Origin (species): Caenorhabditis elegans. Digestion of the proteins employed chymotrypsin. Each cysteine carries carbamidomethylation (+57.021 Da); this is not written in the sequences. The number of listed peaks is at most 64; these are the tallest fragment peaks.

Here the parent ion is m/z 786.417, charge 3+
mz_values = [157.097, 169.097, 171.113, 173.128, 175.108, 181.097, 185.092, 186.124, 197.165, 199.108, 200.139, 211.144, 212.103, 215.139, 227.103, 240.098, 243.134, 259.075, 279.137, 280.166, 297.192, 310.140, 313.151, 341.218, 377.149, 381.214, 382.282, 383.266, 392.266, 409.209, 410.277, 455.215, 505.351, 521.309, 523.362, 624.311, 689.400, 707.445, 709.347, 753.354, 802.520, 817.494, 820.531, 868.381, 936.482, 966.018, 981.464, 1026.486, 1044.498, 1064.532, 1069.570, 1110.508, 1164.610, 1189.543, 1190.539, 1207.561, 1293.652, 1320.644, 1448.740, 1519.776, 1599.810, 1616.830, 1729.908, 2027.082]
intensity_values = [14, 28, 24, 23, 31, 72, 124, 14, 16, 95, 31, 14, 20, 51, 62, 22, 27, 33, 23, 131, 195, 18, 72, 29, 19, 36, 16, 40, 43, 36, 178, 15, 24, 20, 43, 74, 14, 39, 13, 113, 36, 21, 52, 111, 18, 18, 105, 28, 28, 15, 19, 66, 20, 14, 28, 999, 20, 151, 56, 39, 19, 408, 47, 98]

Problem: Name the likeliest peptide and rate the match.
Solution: TTQPTVLPAKIPEIDESRAQY
Conf.: firm, 99%

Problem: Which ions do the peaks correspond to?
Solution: y2 (310.140), y5 (624.311), y6 (753.354), y7 (868.381), y8 (981.464), y9 (1110.508), y10 (1207.561), y11 (1320.644), y12 (1448.740), y13 (1519.776), y14 (1616.830), y15 (1729.908), y18 (2027.082), y10-18 (1189.543), y10-17 (1190.539), y14-17 (1599.810), y19-17(2+) (1069.570), b2-18 (185.092), b3-18 (313.151), a2 (175.108), internal-PA (169.097), internal-PT-28 (171.113), internal-PT-18 (181.097), internal-PT (199.108), internal-AK (200.139), internal-LP (211.144), internal-EI-28 (215.139), internal-PE (227.103), internal-EI (243.134), internal-PAK (297.192), internal-LPAK (410.277), internal-PEID (455.215)